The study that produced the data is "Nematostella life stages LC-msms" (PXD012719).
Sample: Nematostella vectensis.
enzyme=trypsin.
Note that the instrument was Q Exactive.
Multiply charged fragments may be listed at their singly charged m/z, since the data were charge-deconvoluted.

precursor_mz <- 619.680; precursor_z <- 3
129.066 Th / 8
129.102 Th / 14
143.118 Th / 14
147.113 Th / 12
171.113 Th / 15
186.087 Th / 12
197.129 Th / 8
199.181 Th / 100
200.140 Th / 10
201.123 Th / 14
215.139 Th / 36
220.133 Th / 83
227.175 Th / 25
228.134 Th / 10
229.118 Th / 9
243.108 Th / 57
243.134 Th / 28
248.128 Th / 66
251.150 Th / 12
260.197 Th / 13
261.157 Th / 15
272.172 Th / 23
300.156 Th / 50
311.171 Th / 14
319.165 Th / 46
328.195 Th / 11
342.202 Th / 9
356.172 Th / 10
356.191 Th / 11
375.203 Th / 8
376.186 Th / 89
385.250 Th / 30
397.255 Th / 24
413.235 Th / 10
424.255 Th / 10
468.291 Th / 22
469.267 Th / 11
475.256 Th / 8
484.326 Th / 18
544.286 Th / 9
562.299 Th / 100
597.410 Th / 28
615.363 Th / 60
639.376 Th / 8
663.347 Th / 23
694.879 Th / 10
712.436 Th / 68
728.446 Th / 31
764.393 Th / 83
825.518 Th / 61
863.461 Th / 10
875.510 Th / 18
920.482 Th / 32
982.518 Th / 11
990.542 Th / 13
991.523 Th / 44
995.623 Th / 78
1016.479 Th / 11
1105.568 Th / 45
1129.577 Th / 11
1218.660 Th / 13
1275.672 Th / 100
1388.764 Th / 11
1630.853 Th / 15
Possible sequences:
* LLGGQIGLDDFIFAHIK (prob. 99%)
Formula: C88H137N21O23 | Monoisotopic mass: 1856.0196 Da | Backbone bonds with an ion: 13 of 16 | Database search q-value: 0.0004 | From protein: PDZ domain-containing protein (NEMVEDRAFT_v1g93093, A7RTU0) | Protein's organism: Nematostella vectensis | Neutral mass: 1856.018 Da
Fragment assignments: {"199.181": "a2+", "1275.672": "y11+", "376.186": "DFI internal", "615.363": "y5+", "243.108": "GGQ internal", "1105.568": "y9+", "728.446": "y6+", "227.175": "b2+", "397.255": "y3+", "468.291": "y4+", "875.510": "y7+", "1630.853": "y15+", "129.102": "y1-H2O+", "1218.660": "y10+", "260.197": "y2+", "990.542": "y8+", "147.113": "y1+", "1129.577": "b11+", "356.191": "LGGQ internal", "1388.764": "y12+", "982.518": "b10+", "228.134": "LGG internal", "694.879": "y12++", "863.461": "y16-H2O++", "356.172": "FAH internal", "544.286": "y9-H2O++", "639.376": "b7+"}